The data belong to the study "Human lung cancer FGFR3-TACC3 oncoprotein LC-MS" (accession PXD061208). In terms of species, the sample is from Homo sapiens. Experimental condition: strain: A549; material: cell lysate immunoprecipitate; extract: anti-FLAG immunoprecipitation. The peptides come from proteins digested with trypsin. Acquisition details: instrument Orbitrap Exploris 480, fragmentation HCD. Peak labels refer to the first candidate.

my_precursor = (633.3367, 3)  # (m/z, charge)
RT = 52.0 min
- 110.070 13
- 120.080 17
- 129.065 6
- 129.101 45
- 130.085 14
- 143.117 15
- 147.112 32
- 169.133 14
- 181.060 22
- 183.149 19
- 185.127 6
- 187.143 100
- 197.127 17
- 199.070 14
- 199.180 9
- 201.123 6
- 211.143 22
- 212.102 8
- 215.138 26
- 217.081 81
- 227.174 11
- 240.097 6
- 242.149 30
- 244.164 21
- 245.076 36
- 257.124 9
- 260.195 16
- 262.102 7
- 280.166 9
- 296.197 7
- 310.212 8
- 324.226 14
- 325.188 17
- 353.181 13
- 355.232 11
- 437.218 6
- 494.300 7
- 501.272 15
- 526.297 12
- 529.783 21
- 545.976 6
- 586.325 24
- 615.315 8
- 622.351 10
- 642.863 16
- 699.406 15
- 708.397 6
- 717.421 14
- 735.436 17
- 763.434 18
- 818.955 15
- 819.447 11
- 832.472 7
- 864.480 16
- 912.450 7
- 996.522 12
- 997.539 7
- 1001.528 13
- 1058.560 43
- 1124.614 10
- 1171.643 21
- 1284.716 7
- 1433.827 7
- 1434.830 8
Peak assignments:
immonium H	110.070
immonium F	120.080
GA internal	129.065
y1-H2O	129.101
y1-NH3	130.085
y1	147.112
AL internal	185.127
LL-CO internal	199.180
a2	217.081
LL internal	227.174
LQ internal	242.149
b2	245.076
QGA internal	257.124
y2	260.195
GALL internal	355.232
y4	494.300
y8 2+	501.272
y9 2+	529.783
y10 2+	586.325
y5	622.351
y11 2+	642.863
y12 2+	699.406
y6-H2O	717.421
y6	735.436
y14 2+	763.434
y15-NH3 2+	818.955
y7	864.480
y8	1001.528
y9	1058.560
y10	1171.643
y11	1284.716
Leading candidate: DEQGALLLGHELQSFLK (confident)
Mods: none | Chemical formula: C85H136N22O27 | Precursor error: -3.3 ppm | Backbone bonds with an ion: 13 of 16 | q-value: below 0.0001 | From protein: HMG domain-containing protein 4 (HMGXB4, Q9UGU5) | Protein's organism: Homo sapiens | Precursor neutral mass: 1896.988 Da | Stretches of unproven order: D1-E2, G4-A5, S14-F15